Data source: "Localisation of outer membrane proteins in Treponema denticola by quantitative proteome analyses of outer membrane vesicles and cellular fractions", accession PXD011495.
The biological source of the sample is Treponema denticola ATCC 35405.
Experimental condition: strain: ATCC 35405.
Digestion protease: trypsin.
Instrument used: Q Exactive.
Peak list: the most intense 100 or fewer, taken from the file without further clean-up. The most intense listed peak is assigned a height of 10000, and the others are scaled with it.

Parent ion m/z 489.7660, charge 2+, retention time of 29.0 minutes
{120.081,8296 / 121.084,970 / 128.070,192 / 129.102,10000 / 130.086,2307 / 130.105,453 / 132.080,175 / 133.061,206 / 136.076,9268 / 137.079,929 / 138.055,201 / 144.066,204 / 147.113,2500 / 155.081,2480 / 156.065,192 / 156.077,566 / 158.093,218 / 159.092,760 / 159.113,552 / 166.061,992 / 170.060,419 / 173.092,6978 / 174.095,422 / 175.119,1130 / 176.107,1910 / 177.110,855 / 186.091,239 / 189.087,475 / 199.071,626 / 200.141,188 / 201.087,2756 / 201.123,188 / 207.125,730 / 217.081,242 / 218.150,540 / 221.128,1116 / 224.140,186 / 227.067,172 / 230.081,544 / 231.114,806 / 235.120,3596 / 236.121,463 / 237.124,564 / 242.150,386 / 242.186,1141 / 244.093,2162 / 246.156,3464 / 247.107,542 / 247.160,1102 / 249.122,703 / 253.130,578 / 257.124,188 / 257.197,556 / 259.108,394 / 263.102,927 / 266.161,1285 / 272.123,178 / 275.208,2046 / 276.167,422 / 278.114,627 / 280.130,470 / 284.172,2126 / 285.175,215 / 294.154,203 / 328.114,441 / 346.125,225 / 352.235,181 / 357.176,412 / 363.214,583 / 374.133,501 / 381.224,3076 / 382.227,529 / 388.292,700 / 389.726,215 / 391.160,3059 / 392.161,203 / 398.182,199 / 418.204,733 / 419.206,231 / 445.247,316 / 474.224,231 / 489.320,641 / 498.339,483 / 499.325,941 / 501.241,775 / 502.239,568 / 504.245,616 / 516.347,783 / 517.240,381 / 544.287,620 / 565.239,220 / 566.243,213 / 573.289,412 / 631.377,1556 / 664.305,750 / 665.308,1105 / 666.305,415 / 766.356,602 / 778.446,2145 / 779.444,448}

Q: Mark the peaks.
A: 147.113 = y1 +K | 275.208 = y2 +K | 388.292 = y3 +L | 516.347 = y4 +Q | 631.377 = y5 +D | 778.446 = y6 +F | 389.726 = y6²⁺ | 201.087 = b2 +AE | 129.102 = y1-H2O | 130.086 = y1-NH3 | 257.197 = y2-H2O | 498.339 = y4-H2O | 499.325 = y4-NH3 | 445.247 = y7-H2O²⁺ | 173.092 = a2 | 357.176 = internal DQL | 391.160 = internal FDQ | 504.245 = internal FDQL | 120.081 = Imm-F | 121.084 = Imm-F 13C | 130.105 = y1-H2O 13C | 174.095 = a2 13C | 392.161 = internal FDQ 13C | 779.444 = y6 13C

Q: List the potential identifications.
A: AEFDQLKK
Probability: 0.99
Could also be: none

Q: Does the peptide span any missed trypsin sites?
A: 1 (after K7).